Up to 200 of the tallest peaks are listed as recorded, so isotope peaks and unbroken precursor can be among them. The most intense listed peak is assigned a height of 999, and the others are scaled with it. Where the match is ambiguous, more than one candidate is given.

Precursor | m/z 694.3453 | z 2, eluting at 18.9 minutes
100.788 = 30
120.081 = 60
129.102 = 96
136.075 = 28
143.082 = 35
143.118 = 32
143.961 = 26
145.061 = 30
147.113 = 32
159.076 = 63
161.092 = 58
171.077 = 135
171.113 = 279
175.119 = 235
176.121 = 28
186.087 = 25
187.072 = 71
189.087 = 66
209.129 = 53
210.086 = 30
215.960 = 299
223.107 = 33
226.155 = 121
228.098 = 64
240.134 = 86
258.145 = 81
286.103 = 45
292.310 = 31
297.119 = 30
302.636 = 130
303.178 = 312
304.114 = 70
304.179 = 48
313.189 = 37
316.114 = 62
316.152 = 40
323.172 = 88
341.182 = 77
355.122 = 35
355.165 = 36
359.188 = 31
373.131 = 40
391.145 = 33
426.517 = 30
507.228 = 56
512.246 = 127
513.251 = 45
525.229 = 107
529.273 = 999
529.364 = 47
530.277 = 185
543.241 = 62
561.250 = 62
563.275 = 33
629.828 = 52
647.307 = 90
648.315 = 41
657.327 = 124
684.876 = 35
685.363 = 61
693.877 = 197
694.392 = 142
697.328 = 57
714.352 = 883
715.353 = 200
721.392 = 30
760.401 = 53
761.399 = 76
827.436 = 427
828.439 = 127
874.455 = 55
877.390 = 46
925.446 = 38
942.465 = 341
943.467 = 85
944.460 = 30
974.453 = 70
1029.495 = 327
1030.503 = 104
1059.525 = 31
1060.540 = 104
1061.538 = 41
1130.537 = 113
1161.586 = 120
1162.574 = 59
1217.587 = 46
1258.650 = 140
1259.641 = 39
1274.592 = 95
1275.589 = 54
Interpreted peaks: 175.12 y(1)+ +R | 303.18 y(2)+ +Q | 529.27 y(4)+ +PE | 657.33 y(5)+ +Q | 714.35 y(6)+ +G | 827.44 y(7)+ +L | 942.47 y(8)+ +D | 1029.50 y(9)+ +S | 1130.54 y(10)+ +T | 1217.59 y(11)+ +S | 1274.59 y(12)+ +G | 171.11 b(2)+ +LG | 258.15 b(3)+ +S | 359.19 b(4)+ +T | 561.25 b(6)+ +SD | 512.25 y(4)-NH3+ | 697.33 y(6)-NH3+ | 925.45 y(8)-NH3+ | 240.13 b(3)-H2O+ | 341.18 b(4)-H2O+ | 543.24 b(6)-H2O+ | 143.12 a(2)+ | 145.06 internal GS | 161.09 internal ST-CO | 171.08 internal ST-H2O | 186.09 internal GQ | 189.09 internal ST | 286.10 internal TSD-H2O | 304.11 internal TSD | 316.15 internal SDL | 391.15 internal STSD | 176.12 y(1)+ isotope | 304.18 y(2)+ isotope | 513.25 y(4)-NH3+ isotope | 530.28 y(4)+ isotope | 715.35 y(6)+ isotope | 828.44 y(7)+ isotope | 943.47 y(8)+ isotope | 1030.50 y(9)+ isotope | 1275.59 y(12)+ isotope
ID: LGSTSDLGQPEQR
Posterior probability: 0.99
Modifications: none | Molecular formula: C56H94N18O23 | Precursor mass error: +1.5 ppm | Matched intensity: 65% | Backbone bonds with an ion: 11 of 12 | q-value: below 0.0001 | Protein: Expressed conserved protein (EmuJ_000234400, A0A087W1Y3) | Protein positions: 192-204 | Taxon: Echinococcus multilocularis | Neutral mass: 1386.676 Da | Order not shown by the fragments: P10-E11

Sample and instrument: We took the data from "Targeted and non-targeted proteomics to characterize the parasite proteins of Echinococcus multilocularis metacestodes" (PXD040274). Taxon: Echinococcus multilocularis. Recorded for this sample: material: metacestode vesicle tissue; method: nanoLC C18, Q Exactive, data-dependent label-free. Digestion was done with trypsin. MS2 fragmentation method: HCD.